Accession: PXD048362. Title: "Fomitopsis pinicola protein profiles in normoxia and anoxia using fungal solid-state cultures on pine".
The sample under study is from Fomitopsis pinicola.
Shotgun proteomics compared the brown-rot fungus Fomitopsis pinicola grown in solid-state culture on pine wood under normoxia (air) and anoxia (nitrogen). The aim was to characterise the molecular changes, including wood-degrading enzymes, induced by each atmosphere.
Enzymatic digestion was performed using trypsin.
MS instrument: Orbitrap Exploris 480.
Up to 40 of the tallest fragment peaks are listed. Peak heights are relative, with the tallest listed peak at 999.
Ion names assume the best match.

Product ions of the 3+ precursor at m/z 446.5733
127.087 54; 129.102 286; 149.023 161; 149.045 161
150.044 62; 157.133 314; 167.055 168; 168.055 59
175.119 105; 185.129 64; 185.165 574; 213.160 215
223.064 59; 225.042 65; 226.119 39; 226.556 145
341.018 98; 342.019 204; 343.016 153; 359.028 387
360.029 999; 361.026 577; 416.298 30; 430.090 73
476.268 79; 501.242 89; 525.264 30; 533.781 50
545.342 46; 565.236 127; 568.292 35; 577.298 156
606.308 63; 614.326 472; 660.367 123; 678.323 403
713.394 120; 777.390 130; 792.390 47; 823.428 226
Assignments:
mz,ion
175.119,y1+
416.298,y3+
545.342,y4+
660.367,y5+
823.428,y6+
476.268,y7++
533.781,y8++
577.298,y9++
185.129,b2+
525.264,y8-NH3++
568.292,y9-H2O++
157.133,a2+
Likeliest peptide: ALSDKYDELKR, probability 99%
Backbone bonds with an ion: 8 of 10 | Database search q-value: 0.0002 | Precursor neutral mass: 1336.698 Da